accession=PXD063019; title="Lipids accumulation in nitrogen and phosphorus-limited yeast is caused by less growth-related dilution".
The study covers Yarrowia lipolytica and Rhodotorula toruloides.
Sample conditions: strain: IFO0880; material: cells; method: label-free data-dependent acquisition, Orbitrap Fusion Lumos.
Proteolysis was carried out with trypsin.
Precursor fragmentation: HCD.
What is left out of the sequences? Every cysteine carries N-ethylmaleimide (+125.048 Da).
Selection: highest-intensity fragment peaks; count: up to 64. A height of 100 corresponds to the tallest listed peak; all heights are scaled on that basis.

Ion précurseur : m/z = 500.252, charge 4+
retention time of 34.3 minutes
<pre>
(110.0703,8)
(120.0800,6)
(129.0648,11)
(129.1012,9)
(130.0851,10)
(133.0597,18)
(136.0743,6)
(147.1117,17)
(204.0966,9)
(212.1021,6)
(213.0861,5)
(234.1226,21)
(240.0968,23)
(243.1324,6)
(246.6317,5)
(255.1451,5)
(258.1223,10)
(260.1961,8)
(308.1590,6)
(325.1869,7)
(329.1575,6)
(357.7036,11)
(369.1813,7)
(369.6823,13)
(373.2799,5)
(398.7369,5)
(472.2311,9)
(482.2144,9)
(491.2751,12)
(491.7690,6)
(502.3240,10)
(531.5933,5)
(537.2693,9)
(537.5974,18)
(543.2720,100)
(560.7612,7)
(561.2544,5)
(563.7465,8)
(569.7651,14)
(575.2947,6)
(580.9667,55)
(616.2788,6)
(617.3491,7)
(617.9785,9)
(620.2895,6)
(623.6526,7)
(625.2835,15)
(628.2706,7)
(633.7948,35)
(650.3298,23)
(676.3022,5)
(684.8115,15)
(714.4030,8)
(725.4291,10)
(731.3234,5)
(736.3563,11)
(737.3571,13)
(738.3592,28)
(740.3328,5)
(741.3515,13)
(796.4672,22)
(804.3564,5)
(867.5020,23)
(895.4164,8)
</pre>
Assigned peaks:
y1: 147.1117
y2: 260.1961
y3: 373.2799
y4: 502.3240
y5: 617.3491
y6: 714.4030
y6^2: 357.7036
y11^2: 650.3298
y12^3: 472.2311
y13^2: 736.3563
y14^3: 543.2720
y15^3: 580.9667
y16^3: 623.6526
y1-H2O: 129.1012
y1-NH3: 130.0851
b2-H2O: 240.0968
b4-H2O^2: 255.1451
b7-H2O: 738.3592
b7-H2O^2: 369.6823
b10-H2O^2: 569.7651
b11-H2O^2: 633.7948
b13-NH3^2: 740.3328
b14-H2O^2: 804.3564
int(PD): 213.0861
int(EL): 243.1324
int(RGD): 329.1575
Candidate sequences:
1. EQIRGDGERDQPDELIK, firm
Chemical formula: C82H136N26O32; Calculated monoisotopic mass: 1996.9814 Da; Matched intensity: 54%; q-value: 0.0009; Precursor neutral mass: 1996.979 Da; Order not shown by the fragments: G7-Q11